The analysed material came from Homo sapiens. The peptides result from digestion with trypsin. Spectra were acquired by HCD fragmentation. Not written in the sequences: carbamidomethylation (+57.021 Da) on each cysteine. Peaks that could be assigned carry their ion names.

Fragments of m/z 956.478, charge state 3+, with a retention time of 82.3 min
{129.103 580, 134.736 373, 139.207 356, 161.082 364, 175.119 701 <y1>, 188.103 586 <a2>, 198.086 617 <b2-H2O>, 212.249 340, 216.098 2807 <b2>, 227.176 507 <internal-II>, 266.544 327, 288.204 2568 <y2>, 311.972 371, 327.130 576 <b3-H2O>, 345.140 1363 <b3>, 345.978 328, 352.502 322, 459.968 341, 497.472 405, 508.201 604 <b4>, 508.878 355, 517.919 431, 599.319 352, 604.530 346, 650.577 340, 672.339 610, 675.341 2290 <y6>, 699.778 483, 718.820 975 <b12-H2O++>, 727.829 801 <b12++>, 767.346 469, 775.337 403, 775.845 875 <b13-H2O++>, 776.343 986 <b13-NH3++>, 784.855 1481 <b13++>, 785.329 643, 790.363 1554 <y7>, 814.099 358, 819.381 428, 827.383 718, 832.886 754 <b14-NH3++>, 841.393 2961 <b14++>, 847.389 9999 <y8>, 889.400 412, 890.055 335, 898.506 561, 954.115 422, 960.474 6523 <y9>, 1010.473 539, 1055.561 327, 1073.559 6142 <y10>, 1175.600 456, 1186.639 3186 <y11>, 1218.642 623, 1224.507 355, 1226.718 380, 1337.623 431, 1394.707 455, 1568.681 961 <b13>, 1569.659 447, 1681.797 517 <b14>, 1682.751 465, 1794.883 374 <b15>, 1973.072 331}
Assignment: NTEYFNQLKDNSNIILLGDSQGDLR - 99%
Chemical formula: C123H195N35O44 | Calculated monoisotopic mass: 2866.4097 Da | Share of listed intensity explained: 75% | Cleavages seen: 13 of 24 | Protein: Cytosolic 5'-nucleotidase 3A (NT5C3A, Q9H0P0) | Location: 259-283 | Protein's organism: Homo sapiens | Residues whose order the peaks leave open: N1-T2, F5-S12, S20-D23